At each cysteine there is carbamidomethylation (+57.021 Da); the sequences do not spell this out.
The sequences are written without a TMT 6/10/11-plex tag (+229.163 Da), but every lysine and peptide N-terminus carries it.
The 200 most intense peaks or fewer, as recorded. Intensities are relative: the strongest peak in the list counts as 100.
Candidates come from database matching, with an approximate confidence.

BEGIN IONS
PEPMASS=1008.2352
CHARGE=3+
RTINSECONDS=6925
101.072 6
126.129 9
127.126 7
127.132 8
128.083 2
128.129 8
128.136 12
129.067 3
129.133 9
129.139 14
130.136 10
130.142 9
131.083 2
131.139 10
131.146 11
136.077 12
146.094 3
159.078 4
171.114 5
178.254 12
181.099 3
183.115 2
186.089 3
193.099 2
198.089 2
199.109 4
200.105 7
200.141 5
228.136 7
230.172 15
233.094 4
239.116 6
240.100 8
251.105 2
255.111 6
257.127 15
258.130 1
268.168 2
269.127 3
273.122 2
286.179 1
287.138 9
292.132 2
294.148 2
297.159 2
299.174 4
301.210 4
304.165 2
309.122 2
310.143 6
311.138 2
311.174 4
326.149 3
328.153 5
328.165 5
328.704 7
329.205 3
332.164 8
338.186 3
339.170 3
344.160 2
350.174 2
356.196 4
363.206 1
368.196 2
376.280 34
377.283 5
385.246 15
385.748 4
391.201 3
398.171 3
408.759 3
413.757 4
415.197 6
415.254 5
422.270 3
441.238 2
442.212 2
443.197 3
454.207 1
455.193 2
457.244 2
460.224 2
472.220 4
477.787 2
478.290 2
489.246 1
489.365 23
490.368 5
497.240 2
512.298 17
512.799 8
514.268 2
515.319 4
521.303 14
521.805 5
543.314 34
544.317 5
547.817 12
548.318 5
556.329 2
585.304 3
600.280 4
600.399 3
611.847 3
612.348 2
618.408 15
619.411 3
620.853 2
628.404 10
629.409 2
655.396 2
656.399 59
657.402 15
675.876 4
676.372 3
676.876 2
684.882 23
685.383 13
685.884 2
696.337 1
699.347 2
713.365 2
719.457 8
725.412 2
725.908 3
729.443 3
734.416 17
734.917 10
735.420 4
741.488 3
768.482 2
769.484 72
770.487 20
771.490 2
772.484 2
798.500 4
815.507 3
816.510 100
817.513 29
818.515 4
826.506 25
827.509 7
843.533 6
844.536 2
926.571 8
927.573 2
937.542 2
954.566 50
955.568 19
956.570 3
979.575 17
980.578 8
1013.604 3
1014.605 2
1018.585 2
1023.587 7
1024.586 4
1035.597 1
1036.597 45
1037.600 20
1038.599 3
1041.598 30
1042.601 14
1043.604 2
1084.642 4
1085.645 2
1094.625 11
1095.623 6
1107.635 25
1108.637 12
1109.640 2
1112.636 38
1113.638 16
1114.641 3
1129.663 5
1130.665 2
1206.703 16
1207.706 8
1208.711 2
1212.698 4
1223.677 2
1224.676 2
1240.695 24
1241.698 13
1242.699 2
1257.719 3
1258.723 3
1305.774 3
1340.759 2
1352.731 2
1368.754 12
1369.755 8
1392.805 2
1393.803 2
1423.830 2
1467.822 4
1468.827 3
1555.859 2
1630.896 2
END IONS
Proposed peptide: ANQILGQSAQQVYSVVAGYPTEIK (confidence 0.99)
Modifications: only the fixed ones
Calculated monoisotopic mass: 3021.6541 Da
Cleavages seen: 23 of 23
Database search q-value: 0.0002
Precursor neutral mass: 3021.684 Da
Annotation:
y1+	376.280
y2+	489.365
y3+	618.408
y4+	719.457
y5+	816.510
y5++	408.759
y6+	979.575
y7+	1036.597
y8+	1107.635
y9+	1206.703
y10+	1305.774
y11+	1392.805
y12+	1555.859
b1+	301.210
b2+	415.254
b3+	543.314
b4+	656.399
b5+	769.484
b6+	826.506
b7+	954.566
b8+	1041.598
b9+	1112.636
b10+	1240.695
b11+	1368.754
b12+	1467.822
b13+	1630.896
y3-H2O+	600.399
y5-H2O+	798.500
y7-H2O+	1018.585
y23-H2O++	1352.731
b7-NH3+	937.542
b8-H2O+	1023.587
b9-H2O+	1094.625
b10-NH3+	1223.677
a3+	515.319
a4+	628.404
a5+	741.488
a7+	926.571
a8+	1013.604
a9+	1084.642
a10+	1212.698
a11+	1340.759
int(AG)	129.067
int(SA-CO)	131.083
int(SA)	159.078
int(LG)	171.114
int(PT-H2O)	181.099
int(GQ)	186.089
int(PT)	199.109
int(AQ)	200.105
int(QV-CO)	200.141
int(QV)	228.136
int(YS-H2O)	233.094
int(YS)	251.105
int(GQS-H2O)	255.111
int(QQ)	257.127
int(SVV-H2O)	268.168
int(QSA-H2O)	269.127
int(GQS)	273.122
int(SVV)	286.179
int(QSA)	287.138
int(AGY)	292.132
int(LGQ)	299.174
int(PTE-H2O)	310.143
int(PTE)	328.153
int(AQQ)	328.165
int(VYS-H2O)	332.164
int(GQSA)	344.160
int(VYS)	350.174
int(NQI)	356.196
int(QVY)	391.201
int(QSAQ)	415.197
int(PTEI)	441.238
imm Q	101.072
imm Y	136.077
whole tag	230.172
reporter	126.129
reporter	127.126
reporter	127.132
reporter	128.129
reporter	128.136
reporter	129.133
reporter	129.139
reporter	130.136
reporter	130.142
reporter	131.139
reporter	131.146
int(QQ) iso1	258.130
y1+ iso1	377.283
y2+ iso1	490.368
b3+ iso1	544.317
y3+ iso1	619.411
a4+ iso1	629.409
b4+ iso1	657.402
b5+ iso1	770.487
b5+ iso2	771.490
y5+ iso1	817.513
y5+ iso2	818.515
b6+ iso1	827.509
a7+ iso1	927.573
b7+ iso1	955.568
b7+ iso2	956.570
y6+ iso1	980.578
a8+ iso1	1014.605
b8-H2O+ iso1	1024.586
y7+ iso1	1037.600
y7+ iso2	1038.599
b8+ iso1	1042.601
b8+ iso2	1043.604
a9+ iso1	1085.645
b9-H2O+ iso1	1095.623
y8+ iso1	1108.637
y8+ iso2	1109.640
b9+ iso1	1113.638
b9+ iso2	1114.641
y9+ iso1	1207.706
y9+ iso2	1208.711
b10-NH3+ iso1	1224.676
b10+ iso1	1241.698
b10+ iso2	1242.699
b11+ iso1	1369.755
y11+ iso1	1393.803
b12+ iso1	1468.827

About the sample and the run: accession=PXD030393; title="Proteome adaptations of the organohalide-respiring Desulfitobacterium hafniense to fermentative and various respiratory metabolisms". The biological material was derived from Desulfitobacterium hafniense DCB-2. The digesting enzyme was trypsin. Spectra from Orbitrap Fusion Lumos, fragmentation method HCD.